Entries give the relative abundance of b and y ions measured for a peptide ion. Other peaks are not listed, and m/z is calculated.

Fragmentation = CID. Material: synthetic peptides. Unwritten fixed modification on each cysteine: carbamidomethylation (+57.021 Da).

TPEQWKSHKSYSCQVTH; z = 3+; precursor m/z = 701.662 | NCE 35
199.108 / 0.5 "b2+"
257.124 / 8.6 "y2+"
322.645 / 0.3 "y5++"
328.150 / 2.4 "b3+"
356.193 / 2.7 "y3+"
366.161 / 1.1 "y6++"
385.695 / 1.3 "b6++"
456.209 / 6.9 "b4+"
484.251 / 1.8 "y4+"
497.741 / 9.0 "b8++"
555.256 / 19.0 "y9++"
561.788 / 54.0 "b9++"
605.304 / 7.6 "b10++"
623.785 / 18.5 "y10++"
642.288 / 8.3 "b5+"
644.282 / 15.3 "y5+"
686.836 / 100.0 "b11++"
730.352 / 2.5 "b12++"
731.314 / 20.0 "y6+"
731.349 / 20.0 "y12++"
770.383 / 5.3 "b6+"
810.367 / 3.1 "b13++"
824.388 / 16.0 "y13++"
857.415 / 4.0 "b7+"
874.396 / 8.9 "b14++"
888.418 / 22.2 "y14++"
894.377 / 30.6 "y7+"
923.931 / 44.5 "b15++"
952.939 / 36.3 "y15++"
974.455 / 87.2 "b16++"
981.409 / 46.6 "y8+"
994.474 / 7.1 "b8+"
1001.465 / 3.8 "y16++"
1109.504 / 4.1 "y9+"
1122.569 / 0.4 "b9+"
1209.601 / 0.4 "b10+"
1246.563 / 3.0 "y10+"
1333.595 / 0.5 "y11+"
1372.664 / 0.8 "b11+"

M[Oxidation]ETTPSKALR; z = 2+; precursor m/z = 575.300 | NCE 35
175.119 / 6.6 "y1+"
277.085 / 21.1 "b2+"
288.203 / 3.9 "y2+"
336.214 / 9.4 "y6++"
359.240 / 10.9 "y3+"
378.133 / 10.7 "b3+"
386.737 / 0.9 "y7++"
396.184 / 0.4 "b7++"
437.261 / 21.3 "y8++"
479.181 / 6.8 "b4+"
487.335 / 5.3 "y4+"
501.783 / 6.5 "y9++"
663.265 / 1.8 "b6+"
671.420 / 100.0 "y6+"
772.468 / 38.9 "y7+"
791.360 / 2.1 "b7+"
862.398 / 2.1 "b8+"
873.515 / 47.5 "y8+"
975.482 / 12.5 "b9+"
1002.558 / 5.4 "y9+"

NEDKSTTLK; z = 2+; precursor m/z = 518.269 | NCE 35
147.113 / 2.1 "y1+"
244.093 / 24.7 "b2+"
244.111 / 24.7 "b4++"
260.197 / 9.3 "y2+"
275.166 / 1.2 "y5++"
338.151 / 1.5 "b6++"
339.213 / 6.4 "y6++"
359.120 / 17.4 "b3+"
361.245 / 7.6 "y3+"
396.727 / 29.9 "y7++"
445.217 / 1.8 "b8++"
461.248 / 18.6 "y8++"
462.292 / 18.8 "y4+"
487.215 / 22.6 "b4+"
549.324 / 66.5 "y5+"
574.247 / 4.1 "b5+"
675.294 / 5.6 "b6+"
677.419 / 40.8 "y6+"
776.342 / 9.3 "b7+"
792.446 / 100.0 "y7+"
889.426 / 26.4 "b8+"
921.489 / 4.2 "y8+"

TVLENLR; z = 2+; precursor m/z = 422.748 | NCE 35
175.119 / 1.3 "y1+"
201.123 / 43.8 "b2+"
266.148 / 0.1 "y4++"
288.203 / 1.0 "y2+"
314.207 / 5.6 "b3+"
322.690 / 13.3 "y5++"
372.224 / 1.0 "y6++"
402.246 / 4.9 "y3+"
443.250 / 2.0 "b4+"
531.289 / 15.1 "y4+"
557.293 / 0.4 "b5+"
644.373 / 100.0 "y5+"
670.377 / 0.6 "b6+"
743.441 / 0.5 "y6+"

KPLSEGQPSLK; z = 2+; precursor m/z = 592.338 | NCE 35
226.155 / 13.1 "b2+"
260.197 / 7.7 "y2+"
278.160 / 0.4 "b5++"
286.674 / 0.2 "y5++"
306.671 / 0.3 "b6++"
315.184 / 1.0 "y6++"
339.239 / 7.7 "b3+"
347.229 / 3.4 "y3+"
370.701 / 0.5 "b7++"
379.706 / 0.5 "y7++"
419.227 / 0.2 "b8++"
423.222 / 0.9 "y8++"
426.271 / 13.6 "b4+"
444.282 / 48.2 "y4+"
462.743 / 1.7 "b9++"
519.285 / 23.6 "b10++"
528.290 / 67.3 "y10++"
555.314 / 16.9 "b5+"
572.340 / 2.7 "y5+"
612.335 / 9.4 "b6+"
629.362 / 34.7 "y6+"
740.394 / 42.3 "b7+"
758.404 / 19.2 "y7+"
837.446 / 2.1 "b8+"
845.436 / 100.0 "y8+"
924.479 / 13.6 "b9+"
958.520 / 55.5 "y9+"
1037.563 / 32.3 "b10+"
1055.573 / 89.7 "y10+"

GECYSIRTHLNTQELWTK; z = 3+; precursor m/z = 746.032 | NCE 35
248.160 / 6.3 "y2+"
274.166 / 0.5 "y4++"
347.102 / 13.8 "b3+"
433.695 / 1.5 "b7++"
434.240 / 15.3 "y3+"
453.240 / 3.1 "y7++"
484.219 / 3.6 "b8++"
510.165 / 6.0 "b4+"
510.261 / 6.0 "y8++"
547.324 / 21.9 "y4+"
552.748 / 33.9 "b9++"
597.197 / 3.0 "b5+"
609.290 / 49.6 "b10++"
635.333 / 11.3 "y10++"
666.312 / 36.6 "b11++"
676.366 / 12.2 "y5+"
685.857 / 11.1 "y11++"
710.281 / 16.6 "b6+"
716.836 / 12.2 "b12++"
763.907 / 30.2 "y12++"
780.865 / 7.4 "b13++"
804.425 / 14.1 "y6+"
820.449 / 24.5 "y13++"
845.386 / 33.2 "b14++"
863.965 / 89.5 "y14++"
866.383 / 13.6 "b7+"
901.928 / 39.4 "b15++"
905.473 / 29.9 "y7+"
945.497 / 100.0 "y15++"
967.430 / 8.2 "b8+"
994.968 / 44.0 "b16++"
1019.516 / 61.1 "y8+"
1025.512 / 92.1 "y16++"
1090.034 / 3.7 "y17++"
1104.489 / 17.8 "b9+"
1132.600 / 26.0 "y9+"
1217.573 / 7.1 "b10+"
1269.659 / 3.7 "y10+"
1370.706 / 1.2 "y11+"
1432.664 / 0.5 "b12+"

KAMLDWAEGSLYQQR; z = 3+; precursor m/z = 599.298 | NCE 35
175.119 / 2.3 "y1+"
200.139 / 0.2 "b2+"
216.122 / 0.4 "y3++"
222.636 / 0.1 "b4++"
280.149 / 0.4 "b5++"
297.653 / 9.4 "y4++"
303.178 / 14.3 "y2+"
331.180 / 1.1 "b3+"
354.195 / 9.4 "y5++"
373.189 / 1.5 "b6++"
397.711 / 4.9 "y6++"
408.707 / 3.6 "b7++"
426.222 / 10.4 "y7++"
431.236 / 35.8 "y3+"
444.264 / 6.4 "b4+"
473.229 / 9.5 "b8++"
490.743 / 3.9 "y8++"
501.739 / 4.0 "b9++"
526.262 / 2.4 "y9++"
545.255 / 22.4 "b10++"
559.291 / 7.8 "b5+"
594.299 / 100.0 "y4+"
601.797 / 0.2 "b11++"
619.302 / 1.6 "y10++"
683.329 / 30.6 "b12++"
707.383 / 14.0 "y5+"
733.357 / 1.0 "y12++"
745.370 / 7.4 "b6+"
747.358 / 21.7 "b13++"
794.416 / 5.9 "y6+"
811.388 / 13.9 "b14++"
816.407 / 10.8 "b7+"
834.396 / 6.5 "y14++"
851.437 / 9.7 "y7+"
945.450 / 11.0 "b8+"
980.480 / 2.2 "y8+"
1002.471 / 3.5 "b9+"
1051.517 / 0.7 "y9+"
1089.503 / 8.8 "b10+"
1202.587 / 4.9 "b11+"
1237.596 / 0.9 "y10+"
1365.651 / 0.5 "b12+"
1493.709 / 0.1 "b13+"

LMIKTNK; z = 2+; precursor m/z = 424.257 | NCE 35
147.113 / 3.9 "y1+"
245.132 / 29.8 "b2+"
261.156 / 1.4 "y2+"
294.183 / 0.8 "b5++"
302.195 / 10.5 "y5++"
351.204 / 1.5 "b6++"
358.216 / 4.0 "b3+"
362.203 / 11.5 "y3+"
367.715 / 27.3 "y6++"
486.311 / 1.3 "b4+"
490.298 / 18.0 "y4+"
587.359 / 4.9 "b5+"
603.382 / 100.0 "y5+"
701.401 / 8.7 "b6+"
734.423 / 11.4 "y6+"

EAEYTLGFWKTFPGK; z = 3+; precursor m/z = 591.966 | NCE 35
201.087 / 0.8 "b2+"
204.134 / 0.8 "y2+"
275.155 / 0.7 "y5++"
301.187 / 8.7 "y3+"
330.130 / 1.1 "b3+"
339.203 / 4.7 "y6++"
432.242 / 11.4 "y7++"
448.255 / 7.1 "y4+"
493.193 / 0.7 "b4+"
505.777 / 18.9 "y8++"
534.287 / 65.8 "y9++"
549.303 / 15.6 "y5+"
613.298 / 0.1 "b10++"
641.353 / 100.0 "y11++"
663.822 / 0.2 "b11++"
677.398 / 4.2 "y6+"
707.325 / 0.6 "b6+"
722.885 / 92.3 "y12++"
737.356 / 0.5 "b12++"
764.346 / 0.7 "b7+"
787.406 / 23.2 "y13++"
814.393 / 30.7 "b14++"
822.925 / 1.7 "y14++"
863.477 / 4.2 "y7+"
911.415 / 0.3 "b8+"
1010.546 / 0.5 "y8+"
1067.567 / 0.4 "y9+"
1097.494 / 0.1 "b9+"
1473.705 / 0.1 "b12+"

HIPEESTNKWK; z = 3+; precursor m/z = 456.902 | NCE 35
147.113 / 2.5 "y1+"
167.100 / 0.2 "y2++"
174.605 / 0.1 "b3++"
231.147 / 0.4 "y3++"
239.126 / 0.6 "b4++"
251.150 / 38.2 "b2+"
288.169 / 1.1 "y4++"
303.648 / 1.8 "b5++"
333.192 / 6.3 "y2+"
338.692 / 5.4 "y5++"
347.164 / 2.2 "b6++"
348.203 / 0.6 "b3+"
382.208 / 32.0 "y6++"
397.688 / 0.2 "b7++"
446.730 / 26.6 "y7++"
461.287 / 0.8 "y3+"
477.246 / 14.6 "b4+"
511.251 / 0.8 "y8++"
559.777 / 100.0 "y9++"
575.330 / 7.2 "y4+"
606.288 / 14.8 "b5+"
611.796 / 4.4 "b10++"
616.320 / 20.8 "y10++"
676.378 / 6.9 "y5+"
693.320 / 2.0 "b6+"
763.410 / 4.9 "y6+"
794.368 / 0.8 "b7+"
892.452 / 3.3 "y7+"
908.411 / 0.6 "b8+"
1021.495 / 0.6 "y8+"
1036.506 / 0.9 "b9+"
1118.548 / 0.1 "y9+"

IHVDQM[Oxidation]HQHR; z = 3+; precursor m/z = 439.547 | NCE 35
175.119 / 4.1 "y1+"
233.126 / 0.6 "b4++"
251.150 / 34.0 "b2+"
289.151 / 3.2 "y4++"
297.156 / 0.3 "b5++"
312.178 / 3.1 "y2+"
350.219 / 7.1 "b3+"
362.669 / 1.1 "y5++"
426.698 / 11.1 "y6++"
439.203 / 1.1 "b7++"
440.236 / 2.4 "y3+"
465.246 / 7.2 "b4+"
484.212 / 16.1 "y7++"
503.232 / 5.0 "b8++"
533.746 / 100.0 "y8++"
571.762 / 9.3 "b9++"
577.295 / 1.3 "y4+"
593.304 / 2.3 "b5+"
602.275 / 9.1 "y9++"
740.340 / 1.7 "b6+"
877.398 / 0.9 "b7+"
967.416 / 0.3 "y7+"
1005.457 / 0.3 "b8+"